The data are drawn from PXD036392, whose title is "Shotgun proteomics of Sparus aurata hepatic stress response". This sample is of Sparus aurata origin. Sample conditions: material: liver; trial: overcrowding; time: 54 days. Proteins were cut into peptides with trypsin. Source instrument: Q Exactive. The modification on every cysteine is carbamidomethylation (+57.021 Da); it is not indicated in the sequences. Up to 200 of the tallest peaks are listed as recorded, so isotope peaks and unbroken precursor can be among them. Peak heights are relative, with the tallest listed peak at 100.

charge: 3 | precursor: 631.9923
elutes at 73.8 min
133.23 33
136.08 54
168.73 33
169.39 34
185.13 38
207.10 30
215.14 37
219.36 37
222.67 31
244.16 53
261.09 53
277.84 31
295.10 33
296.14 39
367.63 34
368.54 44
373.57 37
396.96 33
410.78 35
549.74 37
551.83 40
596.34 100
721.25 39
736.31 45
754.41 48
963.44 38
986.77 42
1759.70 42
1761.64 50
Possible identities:
1. IAMEPSPALTEASPAPSPK (prob. 0.60)
Neutral mass: 1892.955 Da
Peak assignments:
244.16  y_2
596.34  y_6
754.41  y_8
185.13  b_2